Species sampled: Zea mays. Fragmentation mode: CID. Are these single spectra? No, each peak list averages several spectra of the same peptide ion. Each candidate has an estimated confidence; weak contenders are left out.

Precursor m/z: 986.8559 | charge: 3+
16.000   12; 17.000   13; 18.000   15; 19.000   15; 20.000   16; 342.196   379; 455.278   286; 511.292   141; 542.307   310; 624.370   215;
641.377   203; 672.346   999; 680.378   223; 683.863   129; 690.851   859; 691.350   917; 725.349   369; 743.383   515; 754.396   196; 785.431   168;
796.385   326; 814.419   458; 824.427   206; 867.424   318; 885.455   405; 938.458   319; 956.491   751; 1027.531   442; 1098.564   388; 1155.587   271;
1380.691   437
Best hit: DLILSVGSGGGAAPVAAAAPAGGAAAAAAPAVEEK (probable)
PTMs: none; Molecular formula: C128H212N36O44; Theoretical neutral mass: 2957.5458 Da; Share of listed intensity explained: 76%; Backbone bonds with an ion: 14 of 34
Peak assignments: 342.196 b3, 455.278 b4, 542.307 b5, 641.377 b6, 672.346 y6, 690.851 y16^2, 691.350 y16^2 isotope, 743.383 y7, 785.431 b8, 814.419 y8, 885.455 y9, 956.491 b11, 1027.531 b12, 1098.564 b13, 1155.587 y13, 1380.691 y16